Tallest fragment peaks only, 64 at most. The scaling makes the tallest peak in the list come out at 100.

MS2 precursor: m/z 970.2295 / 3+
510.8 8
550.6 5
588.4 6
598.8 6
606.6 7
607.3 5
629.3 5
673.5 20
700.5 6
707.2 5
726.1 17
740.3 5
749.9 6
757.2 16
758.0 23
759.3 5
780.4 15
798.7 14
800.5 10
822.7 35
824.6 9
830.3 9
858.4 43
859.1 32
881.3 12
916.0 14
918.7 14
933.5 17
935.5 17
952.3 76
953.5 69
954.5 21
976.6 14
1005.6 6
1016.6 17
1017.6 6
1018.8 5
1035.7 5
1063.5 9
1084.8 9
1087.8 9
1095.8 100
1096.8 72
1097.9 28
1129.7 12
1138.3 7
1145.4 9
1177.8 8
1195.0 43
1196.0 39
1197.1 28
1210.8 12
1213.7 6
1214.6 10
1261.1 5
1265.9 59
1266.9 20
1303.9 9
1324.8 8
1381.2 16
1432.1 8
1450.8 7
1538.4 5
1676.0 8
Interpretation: [Carbamidomethyl]-FGTENPTIVAGSVTVLAVPLVLSLVLNK (0.35)
Observed mass: 2907.667 Da
What each peak is: b5-H2O+ (588.4), y6+ (673.5), b15-H2O++ (757.2), b16++ (822.7), b17++ (858.4), b9+ (1016.6), b9+ isotope (1017.6), b10+ (1087.8), y10+ (1095.8), y10+ isotope (1096.8), y11-NH3+ (1177.8), y11+ (1195.0), y11+ isotope (1196.0), b12-H2O+ (1213.7), b12-NH3+ (1214.6), y12+ (1265.9), y12+ isotope (1266.9)

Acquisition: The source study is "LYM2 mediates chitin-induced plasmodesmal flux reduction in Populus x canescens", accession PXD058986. This one is from Populus tremula x Populus alba. Sample conditions: strain: INRA 717-1B4; material: leaf; extract: chitin bead affinity pull-down, SDS-PAGE gel slice in-gel tryptic digest. Digestion protease: trypsin. The data come from LTQ Orbitrap Velos. Expect fragment mass errors of up to 0.5 m/z.